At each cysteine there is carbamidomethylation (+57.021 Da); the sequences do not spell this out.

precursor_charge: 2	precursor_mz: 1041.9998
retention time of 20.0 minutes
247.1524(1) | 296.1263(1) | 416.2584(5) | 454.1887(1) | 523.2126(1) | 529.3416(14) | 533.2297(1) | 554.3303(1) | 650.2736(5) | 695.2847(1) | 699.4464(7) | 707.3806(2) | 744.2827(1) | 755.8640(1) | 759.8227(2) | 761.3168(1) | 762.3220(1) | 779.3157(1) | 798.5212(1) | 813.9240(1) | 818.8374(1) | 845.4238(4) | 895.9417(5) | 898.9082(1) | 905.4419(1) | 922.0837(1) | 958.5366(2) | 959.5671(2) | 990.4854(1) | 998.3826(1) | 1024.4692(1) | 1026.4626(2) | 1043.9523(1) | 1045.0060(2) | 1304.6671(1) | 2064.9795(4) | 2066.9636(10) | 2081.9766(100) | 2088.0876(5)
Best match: EYTQQESMQCVGILQLR
Chance of being right: 0.99
Competing matches: none found
Mods: only the fixed ones
Precursor error: -1.1 ppm
Matched intensity: 23%
Bonds covered: 9 of 16
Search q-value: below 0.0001
From protein: Lipid A deacylase LpxR family protein (Amuc_0823, B2UQC1)
Protein positions: 334-350
Taxon: Akkermansia muciniphila
Measured neutral mass: 2081.985 Da
Stretches of unproven order: E1-Y2, S7-Q9, G12-I13, Q15-R17
Fragment annotation:
247.1524(1) unknown | 296.1263(1) unknown | 416.2584(5) y3+ | 454.1887(1) unknown | 523.2126(1) unknown | 529.3416(14) y4+ | 533.2297(1) unknown | 554.3303(1) unknown | 650.2736(5) b5+ | 695.2847(1) unknown | 699.4464(7) y6+ | 707.3806(2) unknown | 744.2827(1) unknown | 755.8640(1) unknown | 759.8227(2) unknown | 761.3168(1) unknown | 762.3220(1) unknown | 779.3157(1) b6+ | 798.5212(1) y7+ | 813.9240(1) unknown | 818.8374(1) unknown | 845.4238(4) y14++ | 895.9417(5) y15++ | 898.9082(1) unknown | 905.4419(1) unknown | 922.0837(1) unknown | 958.5366(2) y8+ | 959.5671(2) unknown | 990.4854(1) unknown | 998.3826(1) unknown | 1024.4692(1) unknown | 1026.4626(2) unknown | 1043.9523(1) unknown | 1045.0060(2) unknown | 1304.6671(1) y11+ | 2064.9795(4) unknown | 2066.9636(10) unknown | 2081.9766(100) unknown | 2088.0876(5) unknown

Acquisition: The sample was taken from Akkermansia muciniphila ATCC BAA-835. Recorded for this sample: strain: ATCC BAA-835; treatment: monoculture; medium: BHI base medium; material: cell pellet; time: 24 h. The digest was prepared with trypsin. Tandem mass spectra were obtained on timsTOF Pro.